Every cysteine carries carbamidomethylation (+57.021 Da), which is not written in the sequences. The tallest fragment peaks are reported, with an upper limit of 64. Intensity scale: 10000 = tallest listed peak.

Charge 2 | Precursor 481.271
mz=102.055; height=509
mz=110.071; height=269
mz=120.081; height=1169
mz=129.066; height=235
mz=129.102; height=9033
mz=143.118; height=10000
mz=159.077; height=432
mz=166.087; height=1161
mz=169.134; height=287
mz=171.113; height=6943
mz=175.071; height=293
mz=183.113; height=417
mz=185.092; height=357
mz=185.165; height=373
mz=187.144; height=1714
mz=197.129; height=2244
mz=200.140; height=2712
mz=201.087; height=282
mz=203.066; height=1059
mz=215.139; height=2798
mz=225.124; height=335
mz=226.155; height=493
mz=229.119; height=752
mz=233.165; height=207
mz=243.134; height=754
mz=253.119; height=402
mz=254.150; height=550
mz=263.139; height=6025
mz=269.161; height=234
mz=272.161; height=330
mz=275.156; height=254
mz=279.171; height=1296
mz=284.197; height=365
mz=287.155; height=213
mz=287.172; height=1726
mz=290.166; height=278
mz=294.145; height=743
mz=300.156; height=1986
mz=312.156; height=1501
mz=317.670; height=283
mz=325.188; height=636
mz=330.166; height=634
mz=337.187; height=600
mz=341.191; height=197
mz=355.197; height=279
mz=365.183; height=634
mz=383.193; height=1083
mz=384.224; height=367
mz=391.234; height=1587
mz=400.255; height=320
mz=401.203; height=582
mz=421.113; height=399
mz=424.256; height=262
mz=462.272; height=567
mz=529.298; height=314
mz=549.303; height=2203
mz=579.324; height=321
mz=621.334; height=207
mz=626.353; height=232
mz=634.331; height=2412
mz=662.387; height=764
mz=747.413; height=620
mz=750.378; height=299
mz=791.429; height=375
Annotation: 166.09 is y1 +F | 263.14 is y2 +P | 391.23 is y3 +K | 462.27 is y4 +A | 549.30 is y5 +S | 275.16 is y5^2 | 662.39 is y6 +I | 791.43 is y7 +E | 171.11 is b2 +AV | 300.16 is b3 +E | 143.12 is a2 | 272.16 is a3 | 159.08 is SA internal | 200.14 is AK internal | 215.14 is EI-28 internal | 225.12 is EI-18 internal | 226.16 is KP internal | 229.12 is VE internal | 243.13 is EI internal | 269.16 is SAK-18 internal | 287.17 is SAK internal | 312.16 is EIS-18 internal | 330.17 is EIS internal | 384.22 is SAKP internal | 400.26 is ISAK internal | 401.20 is EISA internal | 102.06 is immonium E | 120.08 is immonium F
Candidate: AVEISAKPF
Assignment confidence: almost certain, 99%
Formula: C45H72N10O13; Calculated mass: 960.5280 Da; Share of listed intensity explained: 62%; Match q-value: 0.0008; Neutral mass: 960.527 Da; Cleavage: one end was not made by the enzyme

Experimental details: Organism: Caenorhabditis elegans. Enzyme: chymotrypsin.